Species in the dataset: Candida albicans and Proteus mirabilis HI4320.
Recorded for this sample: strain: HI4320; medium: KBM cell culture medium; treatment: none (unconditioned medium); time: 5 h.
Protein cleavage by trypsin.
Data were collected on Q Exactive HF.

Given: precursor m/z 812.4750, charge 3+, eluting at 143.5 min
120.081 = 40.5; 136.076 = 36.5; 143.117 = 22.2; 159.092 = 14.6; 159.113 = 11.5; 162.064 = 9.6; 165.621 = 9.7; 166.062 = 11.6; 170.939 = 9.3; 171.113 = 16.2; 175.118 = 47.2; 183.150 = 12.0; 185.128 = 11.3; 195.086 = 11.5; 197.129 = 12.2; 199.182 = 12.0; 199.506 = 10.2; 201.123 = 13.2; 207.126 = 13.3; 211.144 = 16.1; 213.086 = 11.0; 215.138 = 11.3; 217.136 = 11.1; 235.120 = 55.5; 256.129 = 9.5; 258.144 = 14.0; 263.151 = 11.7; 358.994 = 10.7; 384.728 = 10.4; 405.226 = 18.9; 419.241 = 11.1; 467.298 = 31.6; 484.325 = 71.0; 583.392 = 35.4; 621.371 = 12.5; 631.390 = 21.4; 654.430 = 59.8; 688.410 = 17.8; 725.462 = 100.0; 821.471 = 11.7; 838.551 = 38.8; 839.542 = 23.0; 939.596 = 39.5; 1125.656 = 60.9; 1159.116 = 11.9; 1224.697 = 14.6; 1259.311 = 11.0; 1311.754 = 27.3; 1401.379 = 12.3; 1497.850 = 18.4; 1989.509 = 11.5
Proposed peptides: {"VAPHGILLHSVSVGETLAAVPLVR": "very strong"}
Mods: none
Theoretical neutral mass: 2434.4060 Da
Precursor mass error: -1.2 ppm
From protein: 3-deoxy-D-manno-octulosonic acid transferase (waaA, B4F0X9)
Residues: 46-69
Neutral mass: 2434.403 Da
Residues whose order the peaks leave open: V1-A2, P3-H4, G5-L7, L8-H9, S10-V11, S12-V13, G14-E15, P21-V23
Explained peaks:
175.118 → y1
484.325 → y4
583.392 → y5
654.430 → y6
725.462 → y7
838.551 → y8
939.596 → y9
1125.656 → y11
1311.754 → y13
1497.850 → y15
171.113 → b2
405.226 → b4
688.410 → b7
467.298 → y4-17
143.117 → a2
183.150 → internal PL-28
185.128 → internal LA
195.086 → internal HG
197.129 → internal VP
207.126 → internal PH-28
211.144 → internal PL
215.138 → internal TL
235.120 → internal PH
631.390 → internal PHGILL